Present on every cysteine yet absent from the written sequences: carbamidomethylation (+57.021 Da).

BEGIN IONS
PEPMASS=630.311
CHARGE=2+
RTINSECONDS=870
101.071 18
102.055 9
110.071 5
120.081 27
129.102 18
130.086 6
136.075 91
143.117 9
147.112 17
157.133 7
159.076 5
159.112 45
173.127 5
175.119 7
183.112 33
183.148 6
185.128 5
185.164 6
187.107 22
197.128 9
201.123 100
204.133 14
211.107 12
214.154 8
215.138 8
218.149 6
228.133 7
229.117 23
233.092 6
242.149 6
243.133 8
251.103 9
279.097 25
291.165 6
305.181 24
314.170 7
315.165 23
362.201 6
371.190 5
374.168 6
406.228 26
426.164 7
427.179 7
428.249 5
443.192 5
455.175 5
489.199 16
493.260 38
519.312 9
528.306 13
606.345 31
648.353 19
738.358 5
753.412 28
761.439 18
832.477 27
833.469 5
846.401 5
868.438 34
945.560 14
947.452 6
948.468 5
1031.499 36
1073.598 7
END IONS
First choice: EVYDFLSTSAK
Certainty: 99%
Mods: none | Calculated mass: 1258.6081 Da | Cleavages seen: 9 of 10 | Observed mass: 1258.607 Da | Residues whose order the peaks leave open: E1-V2
Interpreted peaks: 102.055: a1, 120.081: immonium F, 129.102: y1-H2O, 130.086: y1-NH3, 136.075: immonium Y, 147.112: y1, 159.076: internal SA, 201.123: a2, 211.107: b2-H2O, 218.149: y2, 229.117: b2, 251.103: internal YD-CO, 279.097: internal YD, 305.181: y3, 374.168: b3-H2O, 406.228: y4, 426.164: internal YDF, 489.199: b4-H2O, 493.260: y5, 606.345: y6, 753.412: y7, 868.438: y8, 1031.499: y9

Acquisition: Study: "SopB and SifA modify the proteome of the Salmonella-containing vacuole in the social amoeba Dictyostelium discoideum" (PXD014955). Organisms in this study: Dictyostelium discoideum and Salmonella enterica subsp. enterica serovar Typhimurium str. 14028S. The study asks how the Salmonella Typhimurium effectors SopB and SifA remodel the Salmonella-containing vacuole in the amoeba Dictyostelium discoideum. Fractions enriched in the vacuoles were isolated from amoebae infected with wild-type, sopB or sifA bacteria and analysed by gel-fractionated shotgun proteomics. Sample details: fraction: gel slice 3. Enzyme used for proteolysis: trypsin. Tandem mass spectra were obtained on Q Exactive by means of HCD fragmentation.